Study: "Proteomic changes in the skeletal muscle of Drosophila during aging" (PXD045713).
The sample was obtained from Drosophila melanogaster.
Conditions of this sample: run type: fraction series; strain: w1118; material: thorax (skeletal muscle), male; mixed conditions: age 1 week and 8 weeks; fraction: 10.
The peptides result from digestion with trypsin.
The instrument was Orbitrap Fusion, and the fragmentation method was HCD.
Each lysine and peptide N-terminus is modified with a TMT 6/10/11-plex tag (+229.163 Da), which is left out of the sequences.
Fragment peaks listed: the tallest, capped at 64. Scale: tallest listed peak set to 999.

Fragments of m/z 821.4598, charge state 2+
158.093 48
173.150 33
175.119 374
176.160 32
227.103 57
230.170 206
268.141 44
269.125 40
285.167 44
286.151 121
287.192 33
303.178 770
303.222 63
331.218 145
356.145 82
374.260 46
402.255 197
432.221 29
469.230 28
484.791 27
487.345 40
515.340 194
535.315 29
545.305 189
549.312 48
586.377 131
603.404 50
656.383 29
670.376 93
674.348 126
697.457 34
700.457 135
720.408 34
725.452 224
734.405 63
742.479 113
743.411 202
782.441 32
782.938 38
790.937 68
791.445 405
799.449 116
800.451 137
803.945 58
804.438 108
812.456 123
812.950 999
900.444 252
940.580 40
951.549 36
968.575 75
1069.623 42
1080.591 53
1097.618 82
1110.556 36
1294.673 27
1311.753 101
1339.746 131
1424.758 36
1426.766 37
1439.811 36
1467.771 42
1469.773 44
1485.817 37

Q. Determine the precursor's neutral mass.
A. The m/z less the proton mass (1.00728), all multiplied by 2, is 1640.905 Da.

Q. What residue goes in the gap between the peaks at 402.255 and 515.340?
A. That is a gap of 113.085, so it matches leucine or isoleucine (L/I) (residue mass 113.084).

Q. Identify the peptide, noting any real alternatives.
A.
1. TALARPEELEQR (confident)

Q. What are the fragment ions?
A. 812.950 (precursor-NH3^2), 303.178 (y2), 175.119 (y1), 900.444 (y7), 725.452 (b5-NH3), 230.170 (cleaved tag), 402.255 (b2), 515.340 (b3), 545.305 (y4), 331.218 (b1), 586.377 (b4), 1339.746 (b10), 674.348 (y5), 812.456 (precursor-H2O^2), 286.151 (y2-NH3), 742.479 (b5), 1311.753 (a10), 670.376 (b10^2), 1097.618 (b8), 356.145 (internal PEE), 968.575 (b7), 734.405 (b11^2), 303.222 (a1), 227.103 (internal PE), 1080.591 (b8-NH3), 549.312 (b8^2), 158.093 (y1-NH3), 374.260 (a2), 285.167 (y2-H2O), 1069.623 (a8), 940.580 (a7), 487.345 (a3), 1110.556 (y9-NH3), 951.549 (b7-NH3), 432.221 (y3), 469.230 (internal PEEL), 1294.673 (y11-NH3), 484.791 (b7^2)